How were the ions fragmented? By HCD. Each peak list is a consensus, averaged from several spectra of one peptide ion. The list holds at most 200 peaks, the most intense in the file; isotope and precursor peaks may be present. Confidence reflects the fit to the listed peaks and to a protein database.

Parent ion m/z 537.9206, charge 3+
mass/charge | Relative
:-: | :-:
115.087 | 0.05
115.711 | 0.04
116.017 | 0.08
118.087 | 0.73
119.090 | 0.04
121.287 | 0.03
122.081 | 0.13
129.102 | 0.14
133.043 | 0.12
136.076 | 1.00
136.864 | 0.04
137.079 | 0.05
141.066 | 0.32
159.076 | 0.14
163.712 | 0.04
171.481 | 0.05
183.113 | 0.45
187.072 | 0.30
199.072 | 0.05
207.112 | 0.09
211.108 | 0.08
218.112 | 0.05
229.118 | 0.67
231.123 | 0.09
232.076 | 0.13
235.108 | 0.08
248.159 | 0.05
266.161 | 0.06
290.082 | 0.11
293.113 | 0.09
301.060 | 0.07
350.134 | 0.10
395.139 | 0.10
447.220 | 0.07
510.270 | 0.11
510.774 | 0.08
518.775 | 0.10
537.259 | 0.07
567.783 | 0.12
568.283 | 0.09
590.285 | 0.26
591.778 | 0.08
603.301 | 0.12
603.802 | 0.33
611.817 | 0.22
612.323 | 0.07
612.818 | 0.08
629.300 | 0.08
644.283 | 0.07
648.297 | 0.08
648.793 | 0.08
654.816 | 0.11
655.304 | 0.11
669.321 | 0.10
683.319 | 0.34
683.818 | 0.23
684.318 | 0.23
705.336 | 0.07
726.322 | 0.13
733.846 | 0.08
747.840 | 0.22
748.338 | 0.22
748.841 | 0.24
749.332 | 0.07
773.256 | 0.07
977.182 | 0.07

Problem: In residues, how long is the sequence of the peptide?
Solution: It contains 13 residues.

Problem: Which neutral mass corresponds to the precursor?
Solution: Computed: 1610.740 Da. Method: (m/z − 1.00728) × 3.

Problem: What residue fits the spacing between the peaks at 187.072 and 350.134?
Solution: Observed 163.062, residue mass 163.063, matched to tyrosine (Y).

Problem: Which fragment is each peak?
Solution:
| m/z | ion |
|---|---|
| 136.076 | Y immonium |
| 118.087 | y1 |
| 229.118 | y2-H2O |
| 683.319 | b11++ |
| 187.072 | b2 |
| 748.841 | b12++ 2nd isotope |
| 684.318 | b11++ 2nd isotope |
| 683.818 | b11++ isotope |
| 747.840 | b12++ |
| 748.338 | b12++ isotope |
| 159.076 | a2 |
| 726.322 | b6-H2O |
| 232.076 | int AC(cam) |
| 567.783 | b9++ |
| 603.301 | b10++ |
| 133.043 | C(cam) immonium |
| 290.082 | int C(cam)E |
| 350.134 | b3 |
| 395.139 | int YAC(cam) |
| 568.283 | b9++ isotope |
| 293.113 | int YE |
| 207.112 | int YA-CO |
| 235.108 | int YA |
| 749.332 | b12++ 3rd isotope |
| 266.161 | int KH |
| 137.079 | Y immonium isotope |
| 119.090 | y1 isotope |

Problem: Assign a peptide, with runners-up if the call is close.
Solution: ADYEKHKVYAC(cam)EV
Conf.: very strong, 99%